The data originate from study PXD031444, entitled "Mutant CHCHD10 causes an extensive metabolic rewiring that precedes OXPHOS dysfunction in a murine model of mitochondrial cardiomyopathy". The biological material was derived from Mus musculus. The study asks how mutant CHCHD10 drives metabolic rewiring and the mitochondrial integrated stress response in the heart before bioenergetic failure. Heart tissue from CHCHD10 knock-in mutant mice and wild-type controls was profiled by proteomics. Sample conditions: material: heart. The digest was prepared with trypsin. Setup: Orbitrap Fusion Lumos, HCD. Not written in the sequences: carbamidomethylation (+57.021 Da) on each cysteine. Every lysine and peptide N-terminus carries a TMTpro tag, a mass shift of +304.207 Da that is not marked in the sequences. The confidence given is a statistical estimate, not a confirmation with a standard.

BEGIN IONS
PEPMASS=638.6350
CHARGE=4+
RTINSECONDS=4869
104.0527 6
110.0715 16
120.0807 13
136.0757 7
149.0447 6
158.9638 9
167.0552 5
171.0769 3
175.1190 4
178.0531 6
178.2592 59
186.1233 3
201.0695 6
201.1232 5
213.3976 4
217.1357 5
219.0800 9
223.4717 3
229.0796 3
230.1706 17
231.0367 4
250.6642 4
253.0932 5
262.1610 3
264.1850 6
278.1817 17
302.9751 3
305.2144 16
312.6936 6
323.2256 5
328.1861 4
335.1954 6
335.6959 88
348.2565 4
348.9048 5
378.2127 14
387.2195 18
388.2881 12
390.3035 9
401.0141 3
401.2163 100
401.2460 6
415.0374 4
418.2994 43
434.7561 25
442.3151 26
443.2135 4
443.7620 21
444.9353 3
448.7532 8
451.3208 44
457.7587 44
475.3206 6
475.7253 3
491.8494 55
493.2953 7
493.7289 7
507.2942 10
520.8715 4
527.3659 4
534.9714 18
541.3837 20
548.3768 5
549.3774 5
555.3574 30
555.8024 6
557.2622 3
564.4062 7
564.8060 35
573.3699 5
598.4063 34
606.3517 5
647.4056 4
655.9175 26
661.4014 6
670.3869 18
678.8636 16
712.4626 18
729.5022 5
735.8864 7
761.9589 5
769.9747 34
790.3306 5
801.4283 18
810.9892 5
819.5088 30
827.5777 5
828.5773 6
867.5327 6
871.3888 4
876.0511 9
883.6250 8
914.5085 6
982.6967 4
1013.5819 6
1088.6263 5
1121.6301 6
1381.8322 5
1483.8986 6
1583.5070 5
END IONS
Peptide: LHN[Deamidated]MIVDLDNVVKK
Probability correct: 99%
Could also be: -
Modified residues: deamidation on N3
Molecular formula: C96[13C]21H198N22[15N]6O31S
Monoisotopic mass: 2550.5025 Da
Bond coverage: 13 of 13
Source protein: MICOS complex subunit Mic60 (Immt, Q8CAQ8)
Residues: 330-343
Taxon: Mus musculus
Measured neutral mass: 2550.511 Da
Order not shown by the fragments: none
Fragment annotation: y1 451.32, y2 883.63, y2 2+ 442.32, y3 982.70, y3 2+ 491.85, y4 2+ 541.38, y5 2+ 598.41, y6 2+ 655.92, y7 2+ 712.46, y8 2+ 769.97, y9 2+ 819.51, y10 2+ 876.05, b1 418.30, b2 555.36, b2 2+ 278.18, b3 670.39, b3 2+ 335.70, b4 801.43, b4 2+ 401.22, b5 914.51, b5 2+ 457.76, b6 1013.58, b6 2+ 507.29, b7 2+ 564.81, b9 2+ 678.86, b10 2+ 735.89, y6-NH3 2+ 647.41, y9-NH3 2+ 810.99, y10-NH3 2+ 867.53, b5-H2O 2+ 448.75, b7-H2O 2+ 555.80, a1 390.30, a2 527.37, internal HN[Deamidated] 253.09, internal IVD 328.19, internal VDLD 443.21, immonium M 104.05, immonium H 110.07, intact tag 305.21